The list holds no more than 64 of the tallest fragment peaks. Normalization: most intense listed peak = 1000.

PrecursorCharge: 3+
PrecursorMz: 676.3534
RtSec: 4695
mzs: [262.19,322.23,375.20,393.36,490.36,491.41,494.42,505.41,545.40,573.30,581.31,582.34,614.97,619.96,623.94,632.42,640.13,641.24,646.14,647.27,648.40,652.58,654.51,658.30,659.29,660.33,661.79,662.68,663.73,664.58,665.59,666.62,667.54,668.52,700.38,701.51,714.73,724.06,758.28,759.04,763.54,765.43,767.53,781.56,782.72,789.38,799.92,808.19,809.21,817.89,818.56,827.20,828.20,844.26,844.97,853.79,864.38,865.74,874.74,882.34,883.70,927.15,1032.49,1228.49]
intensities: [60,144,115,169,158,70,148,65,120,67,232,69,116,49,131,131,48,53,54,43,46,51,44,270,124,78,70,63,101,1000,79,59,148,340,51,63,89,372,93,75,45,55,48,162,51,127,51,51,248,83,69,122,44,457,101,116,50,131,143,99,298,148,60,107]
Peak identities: 322.23 is y2+ | 393.36 is y3+ | 494.42 is y4+ | 581.31 is y5+ | 668.52 is y6+ | 781.56 is y7+ | 882.34 is y8+ | 619.96 is y11++ | 827.20 is y15++ | 883.70 is y16++ | 262.19 is b2+ | 789.38 is b7+ | 1032.49 is b9+ | 623.94 is b11++ | 724.06 is b13++ | 767.53 is b14++ | 853.79 is b16++ | 927.15 is b17++ | 763.54 is y7-H2O+ | 874.74 is y16-H2O++ | 614.97 is b11-H2O++ | 809.21 is b15-H2O++ | 375.20 is b3+ or y3-H2O+ | 582.34 is y5+ isotope | 782.72 is y7+ isotope
Match: NFLSDLVDQLTISSTAFR (0.98)
Modified residues: none
Formula: C90H143N23O30
Theoretical neutral mass: 2026.0371 Da
Error: +0.6 ppm
Explained intensity: 44%
Backbone bonds with an ion: 12 of 17
Observed mass: 2026.038 Da

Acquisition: Origin (species): Magallana gigas. Recorded for this sample: material: gill mitochondria. Digestion of the proteins employed trypsin. Acquired with CID fragmentation. Fragment masses are of low resolution, good to about 0.5 m/z.